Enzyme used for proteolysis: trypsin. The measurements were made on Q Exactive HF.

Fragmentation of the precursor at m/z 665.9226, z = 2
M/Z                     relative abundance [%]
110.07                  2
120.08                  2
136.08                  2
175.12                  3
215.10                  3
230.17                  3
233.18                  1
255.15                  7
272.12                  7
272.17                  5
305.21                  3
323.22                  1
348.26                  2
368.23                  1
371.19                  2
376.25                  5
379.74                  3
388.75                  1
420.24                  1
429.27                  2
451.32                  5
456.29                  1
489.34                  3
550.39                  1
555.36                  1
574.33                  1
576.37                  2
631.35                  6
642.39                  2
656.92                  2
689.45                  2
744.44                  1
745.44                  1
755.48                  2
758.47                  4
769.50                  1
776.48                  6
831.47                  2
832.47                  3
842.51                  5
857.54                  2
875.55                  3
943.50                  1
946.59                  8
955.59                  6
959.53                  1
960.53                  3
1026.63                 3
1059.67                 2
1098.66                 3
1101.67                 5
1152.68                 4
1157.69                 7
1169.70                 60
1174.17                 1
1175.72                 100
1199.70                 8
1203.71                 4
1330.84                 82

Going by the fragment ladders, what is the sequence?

The precursor has m/z 665.9226 and charge 2+, which gives a neutral mass of 1329.831 Da.

y ions: C-terminus first, starting mass water plus a proton (19.018):
y1 175.12: +156.10 = R
y2 272.17: +97.05 = P
y4 456.29: +184.12 = a gap that fits A + L/I (order open)
y5 555.36: +99.07 = V
y6 642.39: +87.03 = S
y7 755.48: +113.09 = L/I
y8 842.51: +87.03 = S
y9 955.59: +113.08 = L/I
Subtracting the last y ion from MH+: 375.25 = A with the terminal +304.21

b series, N-terminal end first, starting from the mass of a proton (1.007):
b1 376.25: +375.24 = A with the terminal +304.21
b2 489.34: +113.09 = L/I
b3 576.37: +87.03 = S
b4 689.45: +113.08 = L/I
b5 776.48: +87.03 = S
b6 875.55: +99.07 = V
b7 946.59: +71.04 = A
b8 1059.67: +113.08 = L/I
Delta (MH+ - H2O - last b): 253.16 = a gap that fits P + R (order open)

We match the spectrum to [TMTpro]-ALSLSVALPR, calculated mass 1329.830 Da. The masses do not tell L from I, so that choice is not read from the ladders.

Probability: 99%
Annotation: 175.12 (y1); 272.17 (y2); 456.29 (y4); 555.36 (y5); 642.39 (y6); 755.48 (y7); 842.51 (y8); 955.59 (y9); 376.25 (b1); 489.34 (b2); 576.37 (b3); 689.45 (b4); 776.48 (b5); 875.55 (b6); 946.59 (b7); 1059.67 (b8); 255.15 (y2-NH3); 368.23 (y3-NH3); 758.47 (b5-H2O); 857.54 (b6-H2O); 348.26 (a1); 656.92 (p-H2O²⁺); 1330.84 (p); 305.21 (cleaved tag)